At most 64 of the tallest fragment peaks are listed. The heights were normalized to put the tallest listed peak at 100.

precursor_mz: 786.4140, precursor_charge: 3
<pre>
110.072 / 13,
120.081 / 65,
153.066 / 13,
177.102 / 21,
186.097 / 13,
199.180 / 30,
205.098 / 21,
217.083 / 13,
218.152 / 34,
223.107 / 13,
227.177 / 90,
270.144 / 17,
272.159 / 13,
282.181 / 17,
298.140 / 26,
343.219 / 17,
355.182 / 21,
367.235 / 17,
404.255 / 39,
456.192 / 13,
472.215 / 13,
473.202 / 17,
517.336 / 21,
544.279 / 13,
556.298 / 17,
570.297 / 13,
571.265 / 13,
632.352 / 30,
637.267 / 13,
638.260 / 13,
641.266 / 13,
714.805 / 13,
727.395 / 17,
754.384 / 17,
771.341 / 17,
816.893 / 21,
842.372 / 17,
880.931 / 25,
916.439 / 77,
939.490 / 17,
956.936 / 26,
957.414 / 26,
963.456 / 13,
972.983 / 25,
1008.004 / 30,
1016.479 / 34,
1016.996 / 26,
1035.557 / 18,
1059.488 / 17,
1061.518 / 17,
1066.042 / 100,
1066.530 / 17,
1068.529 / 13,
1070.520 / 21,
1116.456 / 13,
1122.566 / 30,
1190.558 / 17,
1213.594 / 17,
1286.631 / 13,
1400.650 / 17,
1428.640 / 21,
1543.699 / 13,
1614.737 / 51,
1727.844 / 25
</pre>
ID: LLVSLAQGNRDESENVDISVAK
Conf.: high
Calculated mass: 2356.2234 Da
Share of listed intensity explained: 38%
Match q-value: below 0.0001
Precursor neutral mass: 2356.220 Da
Order not shown by the fragments: V3-S4, G8-V16, S19-V20, A21-K22
Marked peaks:
m/z 1066.042: y20^2
m/z 227.177: b2
m/z 916.439: y17^2
m/z 404.255: y4
m/z 218.152: y2
m/z 199.180: a2
m/z 1122.566: y21^2
m/z 1008.004: y19-NH3^2
m/z 632.352: y6
m/z 972.983: y18^2
m/z 880.931: y16^2
m/z 517.336: y5
m/z 816.893: y15^2
m/z 272.159: internal SLA

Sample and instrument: Origin (species): Cyprinus carpio. Experimental condition: material: skin mucus; treatment: non-exposed control; group: non-exposed control. The digestion used trypsin. Spectrometer: TripleTOF 5600.